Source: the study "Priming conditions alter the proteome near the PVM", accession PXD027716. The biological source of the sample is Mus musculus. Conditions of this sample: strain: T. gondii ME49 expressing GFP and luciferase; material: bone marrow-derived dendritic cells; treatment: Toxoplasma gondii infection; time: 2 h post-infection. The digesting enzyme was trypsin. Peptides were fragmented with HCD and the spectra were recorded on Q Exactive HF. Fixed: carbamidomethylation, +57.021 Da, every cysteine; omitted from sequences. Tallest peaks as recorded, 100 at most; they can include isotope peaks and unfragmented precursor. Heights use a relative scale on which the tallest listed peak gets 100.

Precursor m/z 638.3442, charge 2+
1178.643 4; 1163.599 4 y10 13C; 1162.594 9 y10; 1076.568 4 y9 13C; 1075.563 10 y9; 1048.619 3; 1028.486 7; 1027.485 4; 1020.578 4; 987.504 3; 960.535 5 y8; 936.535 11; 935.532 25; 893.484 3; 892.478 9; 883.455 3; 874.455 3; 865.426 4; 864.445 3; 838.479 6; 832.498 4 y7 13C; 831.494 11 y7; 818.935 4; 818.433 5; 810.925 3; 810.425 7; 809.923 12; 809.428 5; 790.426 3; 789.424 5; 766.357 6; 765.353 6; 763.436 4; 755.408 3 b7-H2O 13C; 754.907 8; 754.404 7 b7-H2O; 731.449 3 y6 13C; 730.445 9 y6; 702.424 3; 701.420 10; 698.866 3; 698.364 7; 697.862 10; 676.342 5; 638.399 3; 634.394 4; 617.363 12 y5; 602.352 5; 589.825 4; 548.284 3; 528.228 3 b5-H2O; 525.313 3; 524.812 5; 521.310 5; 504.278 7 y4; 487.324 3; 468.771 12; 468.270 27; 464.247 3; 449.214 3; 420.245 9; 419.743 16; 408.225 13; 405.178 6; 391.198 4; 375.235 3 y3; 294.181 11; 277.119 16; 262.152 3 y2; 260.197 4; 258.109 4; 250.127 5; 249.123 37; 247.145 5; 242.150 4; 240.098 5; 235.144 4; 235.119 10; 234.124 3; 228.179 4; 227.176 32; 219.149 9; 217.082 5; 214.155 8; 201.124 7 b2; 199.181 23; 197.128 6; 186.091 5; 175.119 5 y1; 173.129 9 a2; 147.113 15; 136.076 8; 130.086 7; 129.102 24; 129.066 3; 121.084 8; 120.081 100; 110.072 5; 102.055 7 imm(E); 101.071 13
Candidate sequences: {"LSDETLLEISR": "90%"}
Modified residues: none
Theoretical neutral mass: 1274.6718 Da
Precursor error: +1.6 ppm
Matched intensity: 15%
Bonds covered: 10 of 10
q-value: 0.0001
Organism: Mus musculus
Order not fixed by the main ion series: none
Looks chimeric with: FEQLSESAKEELINFK/3 at m/z 638.00, with y1 147.113, b2 277.119, y2 294.181, b3 405.178, y3 408.225, y4 521.310, y5 634.394, y6 763.436, y7 892.478, y8 1020.578, y10 1178.643